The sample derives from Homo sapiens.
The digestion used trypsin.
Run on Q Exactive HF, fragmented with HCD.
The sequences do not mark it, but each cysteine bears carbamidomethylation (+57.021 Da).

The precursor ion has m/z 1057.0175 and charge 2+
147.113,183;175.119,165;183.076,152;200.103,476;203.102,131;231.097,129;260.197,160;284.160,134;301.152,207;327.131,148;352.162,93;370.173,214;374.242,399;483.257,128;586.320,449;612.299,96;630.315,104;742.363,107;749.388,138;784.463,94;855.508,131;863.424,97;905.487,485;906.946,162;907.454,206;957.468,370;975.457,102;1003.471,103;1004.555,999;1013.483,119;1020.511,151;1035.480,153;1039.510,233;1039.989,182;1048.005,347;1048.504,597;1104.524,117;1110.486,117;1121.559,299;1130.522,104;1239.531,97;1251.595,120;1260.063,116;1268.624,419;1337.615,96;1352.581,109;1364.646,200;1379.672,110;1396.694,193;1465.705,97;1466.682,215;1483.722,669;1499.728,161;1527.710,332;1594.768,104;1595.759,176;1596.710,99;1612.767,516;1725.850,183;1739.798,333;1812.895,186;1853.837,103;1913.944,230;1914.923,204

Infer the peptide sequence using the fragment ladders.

Neutral precursor mass: 2112.020 Da, from m/z 1057.0175 at charge 2+.

y series, reading in from the C-terminus, initial value water plus a proton (19.018):
y1 147.113: +128.095 = K
y2 260.197: +113.084 = L/I
y3 374.242: +114.045 = N
y5 586.320: +212.078 = a gap that may be D + P (this step gives no order)
y6 749.388: +163.068 = Y
y7 905.487: +156.099 = R
y8 1020.511: +115.024 = D
y9 1121.559: +101.048 = T
y10 1268.624: +147.065 = F
y11 1396.694: +128.070 = Q
y12 1483.722: +87.028 = S
y13 1612.767: +129.045 = E
y14 1725.850: +113.083 = L/I
y15 1812.895: +87.045 = S
y16 1913.944: +101.049 = T
From the final y ion to the full peptide (MH+): 199.08 = a gap that may be A + Q (this step gives no order)

b series read N-terminus first; origin at a proton (1.007):
b2 200.103: +199.096 = a gap that may be A + Q (this step gives no order)
b3 301.152: +101.049 = T
b? 630.315: +329.163 = residues not identified by this step
b? 1364.646: +734.331 = residues not identified by this step
b? 1527.710: +163.064 = Y
b? 1739.798: +212.088 = a gap that may be D + P (this step gives no order)
b? 1853.837: +114.039 = N
Mass difference, last b ion to MH+ minus H2O: 241.18 = a gap that may be K + L/I (this step gives no order)

From these steps alone: {199.096}TSLESQFTDRY{212.088}NLK. I and L are not distinguished.

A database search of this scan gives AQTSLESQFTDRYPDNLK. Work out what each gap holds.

AQ accounts for the 199.096 gap (calc. 199.096).
PD accounts for the 212.088 gap (calc. 212.080).
The whole peptide comes to 2112.012 Da, against 2112.020 measured.

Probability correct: 99%
Explained peaks: 147.11 is y1, 183.08 is b2-NH3, 200.10 is b2, 260.20 is y2, 301.15 is b3, 327.13 is internal PDN, 370.17 is b4-H2O, 374.24 is y3, 483.26 is b5-H2O, 586.32 is y5, 612.30 is b6-H2O, 630.32 is b6, 742.36 is y12++, 749.39 is y6, 863.42 is y14++, 905.49 is y7, 906.95 is y15++, 907.45 is y15++ M+1, 957.47 is y16++, 975.46 is b9-NH3, 1020.51 is y8, 1048.01 is prec-H2O++, 1048.50 is prec-NH3++, 1104.52 is y9-NH3, 1121.56 is y9, 1251.60 is y10-NH3, 1268.62 is y10, 1364.65 is b12, 1379.67 is y11-NH3, 1396.69 is y11, 1465.71 is y12-H2O, 1466.68 is y12-NH3, 1483.72 is y12, 1527.71 is b13, 1594.77 is y13-H2O, 1595.76 is y13-NH3, 1612.77 is y13, 1725.85 is y14, 1739.80 is b15, 1812.90 is y15, 1853.84 is b16, 1913.94 is y16